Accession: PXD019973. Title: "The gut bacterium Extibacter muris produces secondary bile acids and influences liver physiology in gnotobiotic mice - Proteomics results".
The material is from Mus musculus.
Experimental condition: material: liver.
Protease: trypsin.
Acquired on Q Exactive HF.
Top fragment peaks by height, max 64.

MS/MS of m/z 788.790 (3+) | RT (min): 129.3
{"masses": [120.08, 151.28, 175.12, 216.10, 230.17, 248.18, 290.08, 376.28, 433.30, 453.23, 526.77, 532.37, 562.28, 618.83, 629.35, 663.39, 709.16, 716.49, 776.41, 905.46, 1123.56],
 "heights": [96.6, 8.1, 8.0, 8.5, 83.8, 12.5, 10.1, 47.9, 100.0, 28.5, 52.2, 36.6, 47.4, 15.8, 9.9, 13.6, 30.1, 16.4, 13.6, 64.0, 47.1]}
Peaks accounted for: [(376.28, "y1 +K[TMT6plex]"), (433.30, "y2 +G"), (532.37, "y3 +V"), (716.49, "y5 +AL"), (629.35, "b5"), (776.41, "b6 +F"), (905.46, "b7 +E"), (1123.56, "b9 +FA"), (120.08, "Imm-F"), (230.17, "whole tag")]
Ranking:
1. [TMT6plex]-GPGTSFEFALAIVEALVGK[TMT6plex] | 90%
Modifications: a TMT 6/10/11-plex tag on the N-terminus and a TMT 6/10/11-plex tag on K19 | Theoretical neutral mass: 2363.3506 Da | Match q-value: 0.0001 | Source protein: Parkinson disease protein 7 homolog (Park7, Q99LX0) | Species: Mus musculus | Neutral mass: 2363.348 Da